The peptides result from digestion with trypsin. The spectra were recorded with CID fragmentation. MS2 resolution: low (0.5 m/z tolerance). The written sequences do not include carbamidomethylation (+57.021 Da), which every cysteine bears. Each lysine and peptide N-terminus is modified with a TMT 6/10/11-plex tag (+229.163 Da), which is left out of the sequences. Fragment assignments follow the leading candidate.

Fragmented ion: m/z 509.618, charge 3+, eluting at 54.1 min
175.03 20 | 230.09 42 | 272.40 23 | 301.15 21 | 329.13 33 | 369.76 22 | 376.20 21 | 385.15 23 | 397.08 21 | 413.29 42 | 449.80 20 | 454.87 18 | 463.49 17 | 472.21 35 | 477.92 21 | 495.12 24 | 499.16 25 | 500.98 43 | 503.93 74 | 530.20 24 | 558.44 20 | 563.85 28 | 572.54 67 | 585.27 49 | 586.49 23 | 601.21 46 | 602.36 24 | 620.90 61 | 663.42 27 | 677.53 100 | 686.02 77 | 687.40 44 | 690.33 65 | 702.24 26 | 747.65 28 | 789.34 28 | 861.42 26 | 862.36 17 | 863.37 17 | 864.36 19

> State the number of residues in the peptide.
Residue count: 11.

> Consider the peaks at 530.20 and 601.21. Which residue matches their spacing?
A residue mass of 71.04, that of alanine (A), matches the observed gap of 71.01.

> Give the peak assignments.
585.27 y10++, 601.21 y5, 413.29 y7++, 472.21 b2, 563.85 b8++, 789.34 b5, 702.24 b4, 499.16 b7++, 602.36 y5 isotope, 530.20 y4, 369.76 y6++, 301.15 y5++, 477.92 y8++, 175.03 y1, 454.87 b6-H2O++

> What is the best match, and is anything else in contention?
ELTESHAEIIR (prob. 0.99)

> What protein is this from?
ABC-type organic anion transporter ABCA8B (Abca8b, Q8K440, Mus musculus), residues 115 to 125.